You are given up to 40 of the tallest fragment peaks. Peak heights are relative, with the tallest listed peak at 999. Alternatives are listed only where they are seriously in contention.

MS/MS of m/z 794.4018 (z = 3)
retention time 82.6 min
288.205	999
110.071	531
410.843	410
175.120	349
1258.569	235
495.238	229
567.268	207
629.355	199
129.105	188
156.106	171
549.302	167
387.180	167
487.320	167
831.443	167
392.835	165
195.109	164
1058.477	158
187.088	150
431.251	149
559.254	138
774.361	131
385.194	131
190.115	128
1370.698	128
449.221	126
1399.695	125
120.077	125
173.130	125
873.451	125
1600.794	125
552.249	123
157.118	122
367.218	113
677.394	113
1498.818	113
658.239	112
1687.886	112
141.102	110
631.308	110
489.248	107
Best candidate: EDIHTVGELAERAESDLLDIR 0.60; or something else 0.40
Neutral mass: 2380.184 Da
Assignments:
288.205: y2+
110.071: imm. H
175.120: y1+
831.443: y7+
1370.698: y12-NH3+

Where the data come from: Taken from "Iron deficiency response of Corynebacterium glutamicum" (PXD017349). Species sampled: Corynebacterium glutamicum ATCC 13032. Experimental condition: strain: ATCC 13032; genotype: wild type; material: cells; medium: glucose minimal medium; time: late exponential phase; treatment: regular iron; dose: 36 µM iron. The protease used was trypsin. Instrument = TripleTOF 6600.